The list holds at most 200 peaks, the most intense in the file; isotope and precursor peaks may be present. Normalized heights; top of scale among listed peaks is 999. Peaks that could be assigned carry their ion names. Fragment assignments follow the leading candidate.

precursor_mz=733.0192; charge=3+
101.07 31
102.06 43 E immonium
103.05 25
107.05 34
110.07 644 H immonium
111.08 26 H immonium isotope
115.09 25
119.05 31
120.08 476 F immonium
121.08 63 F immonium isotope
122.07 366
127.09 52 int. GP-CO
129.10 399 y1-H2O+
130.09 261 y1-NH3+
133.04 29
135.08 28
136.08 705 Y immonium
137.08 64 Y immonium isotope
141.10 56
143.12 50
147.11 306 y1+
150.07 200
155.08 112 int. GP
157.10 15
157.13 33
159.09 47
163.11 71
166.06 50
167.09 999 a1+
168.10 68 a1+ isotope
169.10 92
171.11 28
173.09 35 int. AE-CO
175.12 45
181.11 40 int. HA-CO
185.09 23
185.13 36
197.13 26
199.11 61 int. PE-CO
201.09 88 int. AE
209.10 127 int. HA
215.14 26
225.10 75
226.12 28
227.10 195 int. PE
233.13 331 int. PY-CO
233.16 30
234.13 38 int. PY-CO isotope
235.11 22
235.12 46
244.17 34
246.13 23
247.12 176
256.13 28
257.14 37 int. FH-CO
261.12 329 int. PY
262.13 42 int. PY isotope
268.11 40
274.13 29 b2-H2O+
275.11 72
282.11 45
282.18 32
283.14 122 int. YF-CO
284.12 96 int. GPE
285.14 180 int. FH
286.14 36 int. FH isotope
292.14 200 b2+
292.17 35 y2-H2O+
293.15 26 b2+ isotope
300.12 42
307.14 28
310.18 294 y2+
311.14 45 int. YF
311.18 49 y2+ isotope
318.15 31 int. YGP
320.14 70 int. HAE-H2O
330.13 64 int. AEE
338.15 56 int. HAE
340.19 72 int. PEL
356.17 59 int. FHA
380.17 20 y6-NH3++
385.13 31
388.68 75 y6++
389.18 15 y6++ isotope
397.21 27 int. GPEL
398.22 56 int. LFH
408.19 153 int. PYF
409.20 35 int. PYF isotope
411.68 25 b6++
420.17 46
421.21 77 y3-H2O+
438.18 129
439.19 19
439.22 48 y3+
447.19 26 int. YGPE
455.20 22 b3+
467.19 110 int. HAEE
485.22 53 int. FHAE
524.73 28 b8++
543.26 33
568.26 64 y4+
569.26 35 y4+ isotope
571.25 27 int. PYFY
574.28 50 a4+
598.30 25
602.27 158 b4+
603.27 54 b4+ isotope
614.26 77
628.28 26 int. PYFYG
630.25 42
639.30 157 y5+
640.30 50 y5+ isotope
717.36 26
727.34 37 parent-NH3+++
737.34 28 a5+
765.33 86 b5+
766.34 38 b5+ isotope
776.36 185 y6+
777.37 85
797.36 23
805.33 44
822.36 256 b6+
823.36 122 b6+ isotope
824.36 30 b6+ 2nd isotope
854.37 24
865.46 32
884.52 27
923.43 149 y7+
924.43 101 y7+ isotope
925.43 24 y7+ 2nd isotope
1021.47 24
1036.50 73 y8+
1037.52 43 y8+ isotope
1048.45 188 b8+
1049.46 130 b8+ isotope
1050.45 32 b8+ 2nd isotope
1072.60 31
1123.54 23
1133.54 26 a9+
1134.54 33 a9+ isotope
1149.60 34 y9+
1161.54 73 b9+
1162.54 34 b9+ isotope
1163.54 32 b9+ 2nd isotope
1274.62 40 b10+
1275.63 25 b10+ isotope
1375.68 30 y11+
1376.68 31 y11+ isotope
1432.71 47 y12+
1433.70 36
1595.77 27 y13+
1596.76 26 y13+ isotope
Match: H(cam)PYFYGPELLFHAEEYK
Est. probability: 50%
Could also be: (cam)-HPYFYGPELLFHAEEYK (20%); other (30%)
These differ only in where the modification sits.
Observed mass: 2196.036 Da

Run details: Sample species: Equus caballus. Experimental condition: material: synovial fluid; extract: native (no depletion). Digestion enzyme: trypsin. Which instrument? Q Exactive.